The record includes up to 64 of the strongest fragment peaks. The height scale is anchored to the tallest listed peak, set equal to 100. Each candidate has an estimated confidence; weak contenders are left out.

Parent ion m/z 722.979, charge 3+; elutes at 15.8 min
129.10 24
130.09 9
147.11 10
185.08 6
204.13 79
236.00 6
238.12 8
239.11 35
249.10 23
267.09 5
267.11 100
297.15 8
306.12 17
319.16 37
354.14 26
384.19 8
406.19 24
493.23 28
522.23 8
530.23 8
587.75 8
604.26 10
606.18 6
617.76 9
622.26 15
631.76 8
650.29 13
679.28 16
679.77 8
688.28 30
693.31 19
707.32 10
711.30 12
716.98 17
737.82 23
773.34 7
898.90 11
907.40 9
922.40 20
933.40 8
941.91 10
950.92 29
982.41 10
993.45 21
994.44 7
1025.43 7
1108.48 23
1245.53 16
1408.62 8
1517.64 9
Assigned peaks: y1 at 147.11 | y2 at 204.13 | y3 at 319.16 | y4 at 406.19 | y5 at 493.23 | y6 at 622.26 | y7 at 693.31 | y10 at 993.45 | y11 at 1108.48 | y12 at 1245.53 | y15 at 1517.64 | y18++ at 907.40 | y19++ at 950.92 | b2 at 267.11 | b3 at 354.14 | b5 at 522.23 | b6 at 650.29 | b7 at 707.32 | b9 at 922.40 | b10++ at 530.23 | b11++ at 587.75 | b13++ at 688.28 | b14++ at 737.82 | b15++ at 773.34 | b19++ at 982.41 | y1-H2O at 129.10 | y1-NH3 at 130.09 | y6-H2O at 604.26 | y18-NH3++ at 898.90 | y19-H2O++ at 941.91 | b2-H2O at 249.10 | b13-H2O++ at 679.28 | b13-NH3++ at 679.77 | a2 at 239.11 | prec-H2O+++ at 716.98 | int PAQ at 297.15 | int SPAQ at 384.19
Candidate sequences:
1. HESPAQGSQHDSNVAESSN[Deamidated]GK 0.99
Monoisotopic mass: 2165.9210 Da; Matched intensity: 88%; Bonds covered: 16 of 20; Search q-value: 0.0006; Measured neutral mass: 2165.915 Da; Order not fixed by the main ion series: H1-E2, P4-A5, S8-Q9, S12-N13

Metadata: Biological source: Marchantia polymorpha. Proteins were subjected to digestion with trypsin. Precursors were fragmented using HCD; instrument: Orbitrap Exploris 480.